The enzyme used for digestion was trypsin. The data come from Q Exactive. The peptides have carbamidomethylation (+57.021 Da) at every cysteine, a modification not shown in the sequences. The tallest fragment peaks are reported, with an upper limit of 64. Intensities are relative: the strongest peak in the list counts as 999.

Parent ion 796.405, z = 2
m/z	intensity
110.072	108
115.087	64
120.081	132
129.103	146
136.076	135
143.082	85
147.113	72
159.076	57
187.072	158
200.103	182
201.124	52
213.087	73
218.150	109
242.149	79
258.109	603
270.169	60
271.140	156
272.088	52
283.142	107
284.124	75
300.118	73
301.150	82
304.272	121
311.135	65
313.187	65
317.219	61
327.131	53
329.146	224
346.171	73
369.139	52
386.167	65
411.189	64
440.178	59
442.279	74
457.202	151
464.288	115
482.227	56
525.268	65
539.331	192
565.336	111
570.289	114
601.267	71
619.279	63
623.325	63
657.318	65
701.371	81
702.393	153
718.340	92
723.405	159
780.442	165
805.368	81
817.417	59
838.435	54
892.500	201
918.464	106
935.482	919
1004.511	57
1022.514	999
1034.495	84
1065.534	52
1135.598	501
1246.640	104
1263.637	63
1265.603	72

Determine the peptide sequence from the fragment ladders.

The neutral mass is 1590.795 Da for the 2+ precursor at m/z 796.405.

y ladder as read from the C-terminus, with water plus a proton (19.018) as the base:
y1 147.113: +128.095 = K
y2 218.150: +71.037 = A
y3 317.219: +99.069 = V
y4 464.288: +147.069 = F
y5 565.336: +101.048 = T
y7 723.405: +158.069 = a gap that fits A + S, or G + T (order open)
y8 838.435: +115.030 = D
y9 935.482: +97.047 = P
y10 1022.514: +87.032 = S
y11 1135.598: +113.084 = L/I
Final y -> MH+: 456.20 = an open gap

b series read N-terminus first; origin at a proton (1.007):
b 187.072: +186.065 = a gap that fits W, or A + D, or E + G (order open)
b 258.109: +71.037 = A
b 329.146: +71.037 = A
b 457.202: +128.056 = Q
b 570.289: +113.087 = L/I
b 657.318: +87.029 = S

Result: <gap 186.065>AAQLSPD<gap 158.069>TFVAK, incomplete where a mass is shown. Read L as L or I.

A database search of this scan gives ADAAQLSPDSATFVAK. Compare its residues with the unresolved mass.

186.065: AD, 186.064 by calculation
158.069: SA, 158.069 by calculation
The peptide's calculated mass is 1590.789 Da.

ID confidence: high
Ion assignments: 147.113 = y1 +K, 218.150 = y2 +A, 317.219 = y3 +V, 464.288 = y4 +F, 565.336 = y5 +T, 723.405 = y7 +SA, 838.435 = y8 +D, 935.482 = y9 +P, 1022.514 = y10 +S, 1135.598 = y11 +L, 187.072 = b2 +AD, 258.109 = b3 +A, 329.146 = b4 +A, 457.202 = b5 +Q, 570.289 = b6 +L, 657.318 = b7 +S, 129.103 = y1-H2O, 201.124 = y2-NH3, 918.464 = y9-NH3, 1004.511 = y10-H2O, 1246.640 = y12-NH3, 623.325 = y12-H2O++, 311.135 = b4-H2O, 440.178 = b5-NH3, 159.076 = a2, 301.150 = a4, 115.087 = internal AA-CO, 143.082 = internal AA, 200.103 = internal AQ, 213.087 = internal PD, 242.149 = internal QL, 271.140 = internal AAQ, 300.118 = internal SPD, 313.187 = internal AQL, 386.167 = internal DAAQ, 120.081 = imm. F